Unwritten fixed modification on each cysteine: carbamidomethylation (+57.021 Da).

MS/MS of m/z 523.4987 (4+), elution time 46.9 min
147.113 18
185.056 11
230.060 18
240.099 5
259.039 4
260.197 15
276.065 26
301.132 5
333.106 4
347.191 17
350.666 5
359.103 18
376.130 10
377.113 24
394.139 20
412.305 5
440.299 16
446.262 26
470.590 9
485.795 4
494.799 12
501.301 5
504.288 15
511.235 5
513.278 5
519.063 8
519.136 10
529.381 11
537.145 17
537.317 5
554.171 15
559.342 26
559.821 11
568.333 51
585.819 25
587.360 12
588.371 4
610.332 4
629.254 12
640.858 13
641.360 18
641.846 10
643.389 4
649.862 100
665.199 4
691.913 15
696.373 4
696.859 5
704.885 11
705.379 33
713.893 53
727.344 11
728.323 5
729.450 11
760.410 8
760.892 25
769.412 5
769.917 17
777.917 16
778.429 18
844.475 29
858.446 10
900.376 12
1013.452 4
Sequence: CDTCQQYFSRTDRLLK (high)
Molecular formula: C87H139N27O29S2 | Theoretical neutral mass: 2089.9673 Da | Precursor error: -0.8 ppm | Intensity explained: 49% | Backbone bonds with an ion: 10 of 15 | Taxon: Homo sapiens | Precursor neutral mass: 2089.966 Da
Fragment assignments:
* 147.113 = y1+
* 260.197 = y2+
* 529.381 = y4+
* 494.799 = y8++
* 568.333 = y9++
* 649.862 = y10++
* 713.893 = y11++
* 777.917 = y12++
* 276.065 = b2+
* 377.113 = b3+
* 537.145 = b4+
* 665.199 = b5+
* 485.795 = y8-H2O++
* 559.821 = y9-NH3++
* 640.858 = y10-H2O++
* 704.885 = y11-H2O++
* 705.379 = y11-NH3++
* 769.412 = y12-NH3++
* 359.103 = b3-H2O+
* 519.136 = b4-H2O+
* 641.360 = y10-H2O++ isotope

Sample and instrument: Source species: Homo sapiens. Conditions of this sample: strain: U2OS; treatment: hydroxyurea; time: 24 h; extract: His10-SUMO-2 conjugate purification (denaturing). Enzyme used for proteolysis: trypsin. How were the ions fragmented? By HCD.